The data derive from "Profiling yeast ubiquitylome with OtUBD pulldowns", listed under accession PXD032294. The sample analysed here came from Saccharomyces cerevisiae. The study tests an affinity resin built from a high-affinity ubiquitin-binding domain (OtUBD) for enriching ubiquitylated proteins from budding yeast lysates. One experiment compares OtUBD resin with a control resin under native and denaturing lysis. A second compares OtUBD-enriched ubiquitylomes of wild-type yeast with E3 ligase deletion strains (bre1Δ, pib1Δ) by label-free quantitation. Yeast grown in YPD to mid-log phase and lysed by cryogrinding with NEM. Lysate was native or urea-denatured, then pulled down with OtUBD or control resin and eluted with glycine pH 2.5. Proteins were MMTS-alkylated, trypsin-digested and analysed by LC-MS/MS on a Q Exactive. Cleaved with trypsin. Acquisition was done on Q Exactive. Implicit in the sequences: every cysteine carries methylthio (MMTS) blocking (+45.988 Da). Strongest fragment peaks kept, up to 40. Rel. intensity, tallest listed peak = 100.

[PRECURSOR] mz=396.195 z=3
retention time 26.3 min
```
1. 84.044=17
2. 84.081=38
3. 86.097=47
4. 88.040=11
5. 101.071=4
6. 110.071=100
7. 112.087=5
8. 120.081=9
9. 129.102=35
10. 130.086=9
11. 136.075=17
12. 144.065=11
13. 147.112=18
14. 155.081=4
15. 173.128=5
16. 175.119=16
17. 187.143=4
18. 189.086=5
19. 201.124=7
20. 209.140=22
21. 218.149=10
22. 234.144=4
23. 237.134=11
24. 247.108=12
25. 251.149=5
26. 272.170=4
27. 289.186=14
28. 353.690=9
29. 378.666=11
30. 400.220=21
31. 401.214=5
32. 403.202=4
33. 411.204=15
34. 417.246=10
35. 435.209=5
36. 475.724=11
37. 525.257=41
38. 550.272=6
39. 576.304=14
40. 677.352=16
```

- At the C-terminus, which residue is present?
  Arginine, R.

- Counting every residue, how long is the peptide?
  Peptide length = 9 residues.

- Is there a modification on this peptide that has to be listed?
  No, none to report.

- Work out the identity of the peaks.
  y1 (175.119), y3 (403.202), y4 (550.272), y5++ (353.690), y6++ (411.204), y7++ (475.724), y8++ (525.257), b2 (237.134), a2 (209.140), Imm-E-H2O (84.044), Imm-D (88.040), Imm-H (110.071), Imm-R-NH3 (112.087), Imm-F (120.081)

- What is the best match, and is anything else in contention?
  #1 HVEDRFNNR, 99%

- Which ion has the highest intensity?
  The ion observed at m/z 110.071 is Imm-H. It represents the immonium ion of histidine.

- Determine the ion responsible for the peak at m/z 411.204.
  m/z 411.204 represents y6++, namely the last 6 residues (DRFNNR), charge 2+.

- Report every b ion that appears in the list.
  b2.